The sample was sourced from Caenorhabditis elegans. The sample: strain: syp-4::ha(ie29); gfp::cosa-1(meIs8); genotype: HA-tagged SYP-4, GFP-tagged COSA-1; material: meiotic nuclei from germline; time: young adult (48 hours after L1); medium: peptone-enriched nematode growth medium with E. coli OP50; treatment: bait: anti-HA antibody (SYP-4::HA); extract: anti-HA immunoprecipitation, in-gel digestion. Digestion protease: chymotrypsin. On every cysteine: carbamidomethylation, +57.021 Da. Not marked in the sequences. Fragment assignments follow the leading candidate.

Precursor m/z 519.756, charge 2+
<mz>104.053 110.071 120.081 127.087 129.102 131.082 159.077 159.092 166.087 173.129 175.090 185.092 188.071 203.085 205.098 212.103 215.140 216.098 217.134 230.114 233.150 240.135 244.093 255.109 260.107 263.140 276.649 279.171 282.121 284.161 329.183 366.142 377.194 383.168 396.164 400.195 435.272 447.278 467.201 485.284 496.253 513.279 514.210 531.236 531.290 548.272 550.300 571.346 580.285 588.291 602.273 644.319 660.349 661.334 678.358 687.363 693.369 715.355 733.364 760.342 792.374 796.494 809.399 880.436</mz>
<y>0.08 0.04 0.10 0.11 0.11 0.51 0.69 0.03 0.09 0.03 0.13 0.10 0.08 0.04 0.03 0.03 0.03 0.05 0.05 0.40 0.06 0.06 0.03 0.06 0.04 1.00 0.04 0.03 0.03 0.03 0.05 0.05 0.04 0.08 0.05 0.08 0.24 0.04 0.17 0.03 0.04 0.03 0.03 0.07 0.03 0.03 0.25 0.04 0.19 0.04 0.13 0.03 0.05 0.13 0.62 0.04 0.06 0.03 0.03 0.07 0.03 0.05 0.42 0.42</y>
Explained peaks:
mz,ion
166.087,y1 +F
279.171,y2 +I
435.272,y3 +R
550.300,y4 +D
678.358,y5 +Q
809.399,y6 +M
880.436,y7 +A
159.077,b2 +SA
230.114,b3 +A
760.342,b7
660.349,y5-H2O
661.334,y5-NH3
792.374,y6-NH3
212.103,b3-H2O
131.082,a2
175.090,internal AM-CO
203.085,internal AM
216.098,internal QD-CO
244.093,internal QD
260.107,internal MQ
400.195,internal QDR
513.279,internal QDRI
531.236,internal MQDR
104.053,immonium M
120.081,immonium F
First choice: SAAMQDRIF (99%)
Explained intensity: 59%
Bond coverage: 7 of 8
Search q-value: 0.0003
Precursor neutral mass: 1037.497 Da
Residues the ladder does not order: S1-A2